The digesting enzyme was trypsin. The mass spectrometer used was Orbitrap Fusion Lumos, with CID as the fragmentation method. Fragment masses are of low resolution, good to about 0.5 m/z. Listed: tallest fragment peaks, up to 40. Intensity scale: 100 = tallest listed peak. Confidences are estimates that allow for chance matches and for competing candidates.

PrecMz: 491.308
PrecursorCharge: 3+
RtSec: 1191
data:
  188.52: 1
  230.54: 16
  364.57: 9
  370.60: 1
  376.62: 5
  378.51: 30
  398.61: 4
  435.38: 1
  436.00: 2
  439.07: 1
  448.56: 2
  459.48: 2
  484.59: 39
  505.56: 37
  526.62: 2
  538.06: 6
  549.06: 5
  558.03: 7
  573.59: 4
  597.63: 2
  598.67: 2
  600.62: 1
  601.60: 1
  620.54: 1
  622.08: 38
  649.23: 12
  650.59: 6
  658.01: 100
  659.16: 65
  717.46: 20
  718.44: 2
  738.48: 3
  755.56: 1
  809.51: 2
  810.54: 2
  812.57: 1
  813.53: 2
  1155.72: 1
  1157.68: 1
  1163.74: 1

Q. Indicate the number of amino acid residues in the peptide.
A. 7 amino acid residues.

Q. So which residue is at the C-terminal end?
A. Residue: lysine (K).

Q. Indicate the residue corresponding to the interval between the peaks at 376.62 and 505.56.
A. The gap amounts to 128.94; the matching residue is glutamate (E) at residue mass 129.04.

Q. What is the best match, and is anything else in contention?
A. (tmt)-PAK(tmt)PDEK(tmt)
Est. probability: 0.99

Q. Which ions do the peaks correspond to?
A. {"y1": 376.62, "y2": 505.56, "y4": 717.46, "y5^2": 538.06, "y6^2": 573.59, "b2": 398.61, "b3^2": 378.51, "b5^2": 484.59, "b6^2": 549.06, "y4+i": 718.44}

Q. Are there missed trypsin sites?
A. The peptide contains none.

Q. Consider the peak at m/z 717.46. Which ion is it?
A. The signal at m/z 717.46 is annotated y4: the last 4 residues (PDEK), charge 1+.

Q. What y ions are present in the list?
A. y1, y2, y4, y5 and y6.